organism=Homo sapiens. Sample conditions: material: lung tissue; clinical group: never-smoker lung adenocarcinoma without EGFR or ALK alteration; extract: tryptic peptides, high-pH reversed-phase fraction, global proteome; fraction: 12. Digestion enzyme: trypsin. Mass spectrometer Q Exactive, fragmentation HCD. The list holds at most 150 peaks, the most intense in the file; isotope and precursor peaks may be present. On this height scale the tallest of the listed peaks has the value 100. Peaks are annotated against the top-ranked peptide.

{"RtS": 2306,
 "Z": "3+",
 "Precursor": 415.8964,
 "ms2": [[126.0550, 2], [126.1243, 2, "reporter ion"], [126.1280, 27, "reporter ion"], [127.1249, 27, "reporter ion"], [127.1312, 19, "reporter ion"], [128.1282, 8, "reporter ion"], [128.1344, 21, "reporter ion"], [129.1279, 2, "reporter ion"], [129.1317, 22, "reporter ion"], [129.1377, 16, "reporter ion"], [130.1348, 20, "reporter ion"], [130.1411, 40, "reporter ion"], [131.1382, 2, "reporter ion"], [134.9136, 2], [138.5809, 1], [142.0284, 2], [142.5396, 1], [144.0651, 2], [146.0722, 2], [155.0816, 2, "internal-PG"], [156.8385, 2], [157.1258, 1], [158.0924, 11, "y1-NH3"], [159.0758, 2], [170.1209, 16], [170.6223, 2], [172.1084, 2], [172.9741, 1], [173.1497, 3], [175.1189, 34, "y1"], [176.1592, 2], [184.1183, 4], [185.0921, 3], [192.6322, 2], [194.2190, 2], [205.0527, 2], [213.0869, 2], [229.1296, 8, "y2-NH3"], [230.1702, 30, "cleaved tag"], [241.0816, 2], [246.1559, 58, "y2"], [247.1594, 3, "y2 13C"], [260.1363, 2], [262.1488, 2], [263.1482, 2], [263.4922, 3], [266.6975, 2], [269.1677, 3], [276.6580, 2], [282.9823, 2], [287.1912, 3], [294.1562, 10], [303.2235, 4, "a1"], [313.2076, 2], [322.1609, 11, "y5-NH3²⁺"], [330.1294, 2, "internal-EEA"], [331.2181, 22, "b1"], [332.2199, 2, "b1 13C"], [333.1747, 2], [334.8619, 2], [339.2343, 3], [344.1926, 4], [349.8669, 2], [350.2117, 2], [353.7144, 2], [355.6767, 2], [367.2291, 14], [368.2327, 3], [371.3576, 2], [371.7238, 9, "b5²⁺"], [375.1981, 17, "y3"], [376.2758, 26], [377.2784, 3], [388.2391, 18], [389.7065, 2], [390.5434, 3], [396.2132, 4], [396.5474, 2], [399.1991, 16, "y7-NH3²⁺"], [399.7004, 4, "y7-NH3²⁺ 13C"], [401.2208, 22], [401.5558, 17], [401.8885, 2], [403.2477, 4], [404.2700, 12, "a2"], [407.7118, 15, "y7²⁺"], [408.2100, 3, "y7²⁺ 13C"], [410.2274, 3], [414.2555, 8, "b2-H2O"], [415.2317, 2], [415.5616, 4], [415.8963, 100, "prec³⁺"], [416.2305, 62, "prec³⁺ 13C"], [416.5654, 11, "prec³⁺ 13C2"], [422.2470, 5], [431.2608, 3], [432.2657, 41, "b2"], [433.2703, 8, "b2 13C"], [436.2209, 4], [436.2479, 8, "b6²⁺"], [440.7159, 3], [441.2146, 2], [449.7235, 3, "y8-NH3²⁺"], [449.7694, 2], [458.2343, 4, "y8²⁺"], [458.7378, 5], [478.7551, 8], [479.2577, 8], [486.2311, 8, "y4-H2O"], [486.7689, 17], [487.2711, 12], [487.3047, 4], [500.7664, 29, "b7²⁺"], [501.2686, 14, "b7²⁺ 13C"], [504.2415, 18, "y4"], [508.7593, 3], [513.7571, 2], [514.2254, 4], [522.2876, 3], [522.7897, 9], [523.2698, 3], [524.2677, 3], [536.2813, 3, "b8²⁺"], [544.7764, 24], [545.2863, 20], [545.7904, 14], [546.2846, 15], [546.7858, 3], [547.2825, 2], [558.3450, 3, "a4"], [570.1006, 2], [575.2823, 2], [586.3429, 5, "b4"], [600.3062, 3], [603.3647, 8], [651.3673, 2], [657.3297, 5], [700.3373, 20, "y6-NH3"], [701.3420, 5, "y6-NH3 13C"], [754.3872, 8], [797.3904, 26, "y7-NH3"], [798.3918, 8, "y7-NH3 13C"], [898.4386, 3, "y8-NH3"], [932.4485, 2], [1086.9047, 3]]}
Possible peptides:
1) (+229.16)-TTPGREEAR, probability 0.99
PTMs: a TMT 6/10/11-plex tag on the N-terminus | Chemical formula: C48[13C]4H89N16[15N]O18 | Precursor error: -0.2 ppm | Bond coverage: 7 of 8 | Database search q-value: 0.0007 | Protein match: Apolipoprotein B receptor (APOBR, Q0VD83) | Residues: 285-293 | Organism: Homo sapiens | Precursor neutral mass: 1244.667 Da | Order not shown by the fragments: P3-G4